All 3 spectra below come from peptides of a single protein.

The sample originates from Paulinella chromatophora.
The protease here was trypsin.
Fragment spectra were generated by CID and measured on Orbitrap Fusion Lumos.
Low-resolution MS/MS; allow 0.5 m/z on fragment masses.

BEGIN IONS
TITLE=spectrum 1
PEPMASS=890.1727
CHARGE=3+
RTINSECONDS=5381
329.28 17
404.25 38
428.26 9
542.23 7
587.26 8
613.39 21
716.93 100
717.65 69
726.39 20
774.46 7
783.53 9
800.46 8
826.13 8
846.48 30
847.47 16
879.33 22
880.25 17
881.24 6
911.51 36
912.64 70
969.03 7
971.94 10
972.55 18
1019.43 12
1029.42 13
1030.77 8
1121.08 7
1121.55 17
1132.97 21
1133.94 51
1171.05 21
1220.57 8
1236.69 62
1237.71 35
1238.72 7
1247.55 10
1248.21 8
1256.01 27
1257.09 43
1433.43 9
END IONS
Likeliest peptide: [TMT6plex]-VVNALGQPIDGK[TMT6plex]GDIITDQTR
Match confidence: 0.99
Fragment annotation:
y3 404.25
y7 846.48
y11++ 716.93
y12++ 774.46
y14++ 879.33
y16++ 971.94
y19++ 1121.08
y20++ 1171.05
b1 329.28
b2 428.26
b3 542.23
b4 613.39
b5 726.39
b6 783.53
b7 911.51
b10 1236.69
b12++ 826.13
b15++ 969.03
b18++ 1132.97
b20++ 1247.55
y7 isotope 847.47
b10 isotope 1237.71

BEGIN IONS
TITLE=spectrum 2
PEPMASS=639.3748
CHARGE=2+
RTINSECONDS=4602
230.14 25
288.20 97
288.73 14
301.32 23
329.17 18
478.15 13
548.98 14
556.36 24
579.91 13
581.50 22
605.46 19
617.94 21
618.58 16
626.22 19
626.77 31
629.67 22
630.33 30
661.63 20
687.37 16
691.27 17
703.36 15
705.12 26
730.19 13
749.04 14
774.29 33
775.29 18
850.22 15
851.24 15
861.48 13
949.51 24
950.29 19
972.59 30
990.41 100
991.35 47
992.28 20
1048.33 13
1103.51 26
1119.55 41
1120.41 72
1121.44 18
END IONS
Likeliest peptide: [TMT6plex]-VVQFASELR
Match confidence: 0.99
Fragment annotation:
y2 288.20
y7 850.22
y8 949.51
b1 329.17
b3 556.36
b4 703.36
b5 774.29
b6 861.48
b7 990.41
b8 1103.51
b7-H2O 972.59
a1 301.32
precursor-H2O++ 630.33
b5 isotope 775.29
b7 isotope 991.35

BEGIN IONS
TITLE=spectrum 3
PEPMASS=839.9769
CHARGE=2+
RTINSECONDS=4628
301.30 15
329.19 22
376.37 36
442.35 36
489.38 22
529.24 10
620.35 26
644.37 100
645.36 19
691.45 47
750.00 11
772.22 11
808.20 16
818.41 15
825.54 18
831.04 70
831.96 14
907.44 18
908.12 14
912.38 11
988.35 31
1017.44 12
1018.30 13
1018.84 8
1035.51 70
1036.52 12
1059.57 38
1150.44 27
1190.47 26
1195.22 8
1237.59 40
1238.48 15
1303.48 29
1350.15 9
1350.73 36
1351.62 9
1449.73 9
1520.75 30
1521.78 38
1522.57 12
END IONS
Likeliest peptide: [TMT6plex]-VLSDQSEAMLK[TMT6plex]
Match confidence: 0.99
Fragment annotation:
y1 376.37
y2 489.38
y3 620.35
y4 691.45
y6 907.44
y7 1035.51
y8 1150.44
y9 1237.59
y10 1350.73
b1 329.19
b2 442.35
b3 529.24
b4 644.37
b5 772.22
b7 988.35
b8 1059.57
b9 1190.47
b10 1303.48
y7-H2O 1017.44
a1 301.30
precursor-H2O++ 831.04
b4 isotope 645.36
y7 isotope 1036.52
y9 isotope 1238.48
y10 isotope 1351.62

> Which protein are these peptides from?
ATP synthase subunit alpha (atpA, B1X3Y6).

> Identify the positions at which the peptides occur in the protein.
VVNALGQPIDGKGDIITDQTR (108-128), VVQFASELR (454-462), VLSDQSEAMLK (481-491).

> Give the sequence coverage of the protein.
41 out of 505 residues (8%).